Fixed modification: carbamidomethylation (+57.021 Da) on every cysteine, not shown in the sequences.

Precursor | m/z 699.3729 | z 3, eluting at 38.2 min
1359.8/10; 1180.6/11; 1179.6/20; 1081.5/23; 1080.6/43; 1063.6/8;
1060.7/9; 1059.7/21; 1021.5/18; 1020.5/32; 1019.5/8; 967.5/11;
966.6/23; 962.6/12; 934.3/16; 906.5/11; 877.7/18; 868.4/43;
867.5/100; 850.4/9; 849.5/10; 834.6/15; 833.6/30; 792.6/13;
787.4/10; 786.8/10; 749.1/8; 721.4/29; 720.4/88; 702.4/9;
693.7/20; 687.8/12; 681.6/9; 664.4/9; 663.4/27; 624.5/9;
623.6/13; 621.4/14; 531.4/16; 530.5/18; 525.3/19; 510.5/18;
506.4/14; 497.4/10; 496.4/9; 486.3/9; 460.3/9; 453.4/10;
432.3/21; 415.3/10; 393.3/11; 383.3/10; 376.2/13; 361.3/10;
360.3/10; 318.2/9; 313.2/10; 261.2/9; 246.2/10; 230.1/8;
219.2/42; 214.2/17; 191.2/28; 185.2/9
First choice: QTIGISHADNPELVDLFVK [99%]
PTMs: none
Chemical formula: C94H150N24O30
Calculated monoisotopic mass: 2095.0950 Da
Mass error: +0.9 ppm
Share of listed intensity explained: 40%
Bonds covered: 13 of 18
Order taken from the database: Q1-T2, G4-I5, A8-N10, V18-K19
Peak annotations: 246.2 y2; 393.3 y3; 506.4 y4; 621.4 y5; 720.4 y6; 833.6 y7; 962.6 y8; 1059.7 y9; 530.5 y9(2+); 1359.8 y12; 749.1 y13(2+); 792.6 y14(2+); 877.7 y16(2+); 934.3 y17(2+); 230.1 b2; 376.2 y3-NH3; 702.4 y6-H2O; 383.3 b4-NH3; 453.4 b9-H2O(2+); 1019.5 b10-H2O; 510.5 b10-H2O(2+); 966.6 b18-H2O(2+); 693.7 precursor-H2O(3+); 721.4 y6 M+1; 834.6 y7 M+1; 1060.7 y9 M+1

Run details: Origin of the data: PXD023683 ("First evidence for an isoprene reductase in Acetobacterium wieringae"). Conditions of this sample: organism: enrichment culture (Acetobacterium wieringae and Comamonas sp.); material: cells; medium: H2/bicarbonate minimal medium; treatment: isoprene; time: 10 days. Peptides were generated by digestion with trypsin. Fragment spectra were generated by HCD and measured on Orbitrap Fusion Lumos. Fragment masses are of low resolution, good to about 0.5 m/z.